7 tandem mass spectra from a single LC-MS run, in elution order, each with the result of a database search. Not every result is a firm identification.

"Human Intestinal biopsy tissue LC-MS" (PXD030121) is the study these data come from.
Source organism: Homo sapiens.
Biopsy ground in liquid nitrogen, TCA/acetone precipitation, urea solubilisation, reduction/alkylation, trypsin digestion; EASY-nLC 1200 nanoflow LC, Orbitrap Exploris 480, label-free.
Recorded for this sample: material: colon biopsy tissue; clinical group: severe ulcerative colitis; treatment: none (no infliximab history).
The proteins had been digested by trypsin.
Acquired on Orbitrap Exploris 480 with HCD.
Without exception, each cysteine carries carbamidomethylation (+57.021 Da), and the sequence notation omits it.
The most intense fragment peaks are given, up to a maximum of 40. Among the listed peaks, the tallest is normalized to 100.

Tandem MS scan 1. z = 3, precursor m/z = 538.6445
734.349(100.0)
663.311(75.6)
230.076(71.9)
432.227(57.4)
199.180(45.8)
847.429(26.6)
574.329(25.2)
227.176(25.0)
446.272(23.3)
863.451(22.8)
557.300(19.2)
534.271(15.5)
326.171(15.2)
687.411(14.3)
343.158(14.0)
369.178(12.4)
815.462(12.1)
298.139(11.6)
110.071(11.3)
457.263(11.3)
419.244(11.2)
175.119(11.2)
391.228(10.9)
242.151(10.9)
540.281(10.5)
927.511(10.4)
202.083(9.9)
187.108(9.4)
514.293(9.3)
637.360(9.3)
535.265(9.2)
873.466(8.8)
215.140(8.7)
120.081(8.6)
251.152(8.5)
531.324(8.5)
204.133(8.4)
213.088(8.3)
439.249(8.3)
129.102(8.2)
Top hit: IIETLTQQLQAK[+43.0058]GK
ID confidence: 0.90
Mods: carbamylation on K12
Chemical formula: C70H124N20O23
Error: -1.9 ppm
Protein match: Prefoldin subunit 2 (PFDN2, Q9UHV9)
Protein's organism: Homo sapiens
Observed mass: 1612.912 Da
Ion assignments: {"a2": 199.180, "y5": 574.329, "b2": 227.176, "y4": 446.272, "y5-NH3": 557.300, "y6": 687.411, "y7": 815.462, "b4": 457.263, "b8": 927.511, "y2-NH3": 187.108, "y2": 204.133, "b4-H2O": 439.249, "y1-H2O": 129.102}

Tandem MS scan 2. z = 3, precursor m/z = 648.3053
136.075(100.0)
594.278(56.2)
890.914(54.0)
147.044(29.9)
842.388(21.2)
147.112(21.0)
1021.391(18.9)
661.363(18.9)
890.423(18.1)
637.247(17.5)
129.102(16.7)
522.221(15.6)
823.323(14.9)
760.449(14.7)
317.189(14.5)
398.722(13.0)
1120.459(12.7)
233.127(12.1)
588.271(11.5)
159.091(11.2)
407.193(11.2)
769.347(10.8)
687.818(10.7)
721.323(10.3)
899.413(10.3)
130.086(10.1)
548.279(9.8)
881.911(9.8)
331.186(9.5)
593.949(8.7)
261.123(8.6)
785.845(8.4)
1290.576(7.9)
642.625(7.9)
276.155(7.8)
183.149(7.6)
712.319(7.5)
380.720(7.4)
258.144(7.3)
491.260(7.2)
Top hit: YPIE[-18.0106]HGIITNWDDMEK
ID confidence: 0.55
Not ruled out: YPIEHGIIT[-18.0106]NWDDMEK 0.20
Observed mass: 1941.894 Da
Ion assignments (best match): {"immonium Y": 136.075, "y1": 147.112, "y8-NH3": 1021.391, "y15++": 890.423, "y5": 637.247, "y1-H2O": 129.102, "y4": 522.221, "y6": 823.323, "a2": 233.127, "immonium W": 159.091, "y3": 407.193, "y12-NH3++": 721.323, "y1-NH3": 130.086, "y15-NH3++": 881.911, "y15+++": 593.949, "b2": 261.123, "p-NH3+++": 642.625, "y2": 276.155, "y2-H2O": 258.144}

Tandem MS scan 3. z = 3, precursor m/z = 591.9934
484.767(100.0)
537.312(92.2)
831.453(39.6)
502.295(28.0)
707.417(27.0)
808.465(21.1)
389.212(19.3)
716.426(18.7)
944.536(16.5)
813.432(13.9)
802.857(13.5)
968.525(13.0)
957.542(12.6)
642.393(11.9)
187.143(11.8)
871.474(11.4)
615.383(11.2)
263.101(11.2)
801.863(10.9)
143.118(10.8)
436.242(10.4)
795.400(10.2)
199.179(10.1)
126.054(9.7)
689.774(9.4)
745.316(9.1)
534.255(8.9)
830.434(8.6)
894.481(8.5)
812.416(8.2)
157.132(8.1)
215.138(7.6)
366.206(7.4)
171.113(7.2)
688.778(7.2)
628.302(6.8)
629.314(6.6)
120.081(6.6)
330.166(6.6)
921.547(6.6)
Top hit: QTGK[+43.0058]TSIAIDTIINQK
ID confidence: 0.35
Not ruled out: [+43.0058]-QTGKTSIAIDTIINQK 0.05
Observed mass: 1772.958 Da
Ion assignments (best match): {"y7": 831.453, "y4": 502.295, "y3": 389.212, "y6": 716.426, "y8": 944.536, "y5": 615.383, "b8": 830.434, "b8-H2O": 812.416, "b6-H2O": 628.302, "int. IDT": 330.166}

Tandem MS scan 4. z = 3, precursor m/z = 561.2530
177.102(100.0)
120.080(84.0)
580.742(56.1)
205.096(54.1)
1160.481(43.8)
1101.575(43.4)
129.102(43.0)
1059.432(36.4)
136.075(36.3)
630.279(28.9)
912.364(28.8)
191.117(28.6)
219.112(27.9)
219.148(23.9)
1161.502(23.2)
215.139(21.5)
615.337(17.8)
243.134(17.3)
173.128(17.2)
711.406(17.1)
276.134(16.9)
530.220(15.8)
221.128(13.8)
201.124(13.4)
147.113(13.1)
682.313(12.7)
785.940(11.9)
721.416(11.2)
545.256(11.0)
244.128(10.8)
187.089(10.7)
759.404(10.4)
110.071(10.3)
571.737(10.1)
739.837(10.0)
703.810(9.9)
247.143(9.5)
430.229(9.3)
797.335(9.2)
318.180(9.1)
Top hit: GFAFVTFDDHDSVD[-18.0106]K
ID confidence: 0.60
Not ruled out: GFAFVTFDDHDS[-18.0106]VDK 0.25
Observed mass: 1680.737 Da
Ion assignments (best match): {"a2": 177.102, "immonium F": 120.080, "y10++": 580.742, "b2": 205.096, "y10": 1160.481, "y1-H2O": 129.102, "y9": 1059.432, "y11++": 630.279, "y8": 912.364, "int. FA-CO": 191.117, "int. FA": 219.112, "int. FV-CO": 219.148, "int. VT-CO": 173.128, "b3": 276.134, "y9++": 530.220, "int. VT": 201.124, "y1": 147.113, "y6": 682.313, "y5": 545.256, "y2": 244.128, "b2-H2O": 187.089, "immonium H": 110.071, "y10-H2O++": 571.737, "y12++": 703.810, "int. FV": 247.143, "y4": 430.229, "y7": 797.335, "int. AFV": 318.180}

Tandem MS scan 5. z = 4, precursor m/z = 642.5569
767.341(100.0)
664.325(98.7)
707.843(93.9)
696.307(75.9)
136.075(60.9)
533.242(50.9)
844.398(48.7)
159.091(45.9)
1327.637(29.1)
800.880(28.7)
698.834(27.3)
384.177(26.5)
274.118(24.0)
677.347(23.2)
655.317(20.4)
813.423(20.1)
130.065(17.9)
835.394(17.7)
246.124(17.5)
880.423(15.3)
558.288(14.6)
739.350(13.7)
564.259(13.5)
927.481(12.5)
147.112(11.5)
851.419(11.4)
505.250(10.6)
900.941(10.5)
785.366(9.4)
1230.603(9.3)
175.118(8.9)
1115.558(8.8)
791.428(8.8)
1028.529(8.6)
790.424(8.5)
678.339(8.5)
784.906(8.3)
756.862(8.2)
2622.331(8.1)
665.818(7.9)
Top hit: AHD[-18.0106]GGIYAISWSPDSTHLLSASGDK
ID confidence: 0.80
Observed mass: 2566.198 Da
Ion assignments: {"b8": 767.341, "y13++": 664.325, "y14++": 707.843, "b7": 696.307, "immonium Y": 136.075, "b6": 533.242, "y16++": 844.398, "immonium W": 159.091, "y13": 1327.637, "y15++": 800.880, "y14-H2O++": 698.834, "b8++": 384.177, "y6-NH3++": 274.118, "y7": 677.347, "y13-H2O++": 655.317, "y16-H2O++": 835.394, "b9": 880.423, "y11++": 558.288, "a8": 739.350, "y6": 564.259, "y9": 927.481, "y1": 147.112, "a6": 505.250, "y17++": 900.941, "y12": 1230.603, "y11": 1115.558, "y8 13C": 791.428, "y10": 1028.529, "y8": 790.424}

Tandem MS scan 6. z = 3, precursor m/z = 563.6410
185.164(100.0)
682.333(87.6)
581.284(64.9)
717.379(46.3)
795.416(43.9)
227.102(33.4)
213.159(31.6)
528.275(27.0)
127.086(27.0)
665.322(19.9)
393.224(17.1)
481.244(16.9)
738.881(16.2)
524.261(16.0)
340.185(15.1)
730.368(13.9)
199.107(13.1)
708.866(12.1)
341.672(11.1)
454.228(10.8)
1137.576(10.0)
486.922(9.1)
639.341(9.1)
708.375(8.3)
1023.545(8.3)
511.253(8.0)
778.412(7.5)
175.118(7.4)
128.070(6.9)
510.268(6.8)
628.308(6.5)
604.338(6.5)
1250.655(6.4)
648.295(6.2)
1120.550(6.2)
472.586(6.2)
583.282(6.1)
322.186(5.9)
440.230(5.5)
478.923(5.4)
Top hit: VIPELNGK[+43.0058]LTGMAFR
ID confidence: 0.90
Mods: carbamylation on K8
Chemical formula: C75H125N21O21S
Error: -4.0 ppm
Protein match: Glyceraldehyde-3-phosphate dehydrogenase (GAPDH, P04406)
Protein's organism: Homo sapiens
Observed mass: 1687.901 Da
Ion assignments: {"a2": 185.164, "y6": 682.333, "y5": 581.284, "y7": 795.416, "int. PE": 227.102, "b2": 213.159, "y3": 393.224, "y13++": 738.881, "y4": 524.261, "int. IPE": 340.185, "y13-NH3++": 730.368, "int. PE-CO": 199.107, "y6++": 341.672, "int. PELN": 454.228, "y10": 1137.576, "y9": 1023.545, "y1": 175.118, "y11": 1250.655, "y10-NH3": 1120.550, "y2": 322.186}

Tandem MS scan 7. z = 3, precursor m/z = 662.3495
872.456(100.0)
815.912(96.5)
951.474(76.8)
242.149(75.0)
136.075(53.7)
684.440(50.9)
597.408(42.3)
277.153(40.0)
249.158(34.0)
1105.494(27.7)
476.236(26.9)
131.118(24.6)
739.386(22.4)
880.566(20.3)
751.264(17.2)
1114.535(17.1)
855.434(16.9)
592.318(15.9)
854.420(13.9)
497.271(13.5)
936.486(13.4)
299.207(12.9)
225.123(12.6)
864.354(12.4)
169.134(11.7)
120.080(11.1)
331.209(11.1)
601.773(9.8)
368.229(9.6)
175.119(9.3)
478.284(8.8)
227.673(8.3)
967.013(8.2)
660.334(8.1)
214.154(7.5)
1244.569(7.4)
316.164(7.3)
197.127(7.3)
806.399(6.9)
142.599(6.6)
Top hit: LQLPNCIEDPVSPIVLR and a sodium ion in place of a proton (+21.982 Da), position not fixed by the fragments
ID confidence: 0.40
Observed mass: 1984.027 Da
Ion assignments: {"y15++": 872.456, "y14++": 815.912, "b2": 242.149, "y6": 684.440, "y5": 597.408, "b9": 1105.494, "y8": 880.566, "int. PNCIE[+21.9819]D": 751.264, "y16++": 936.486, "y5++": 299.207, "b2-NH3": 225.123, "int. PV-CO": 169.134, "y1": 175.119, "a2": 214.154, "int. PV": 197.127}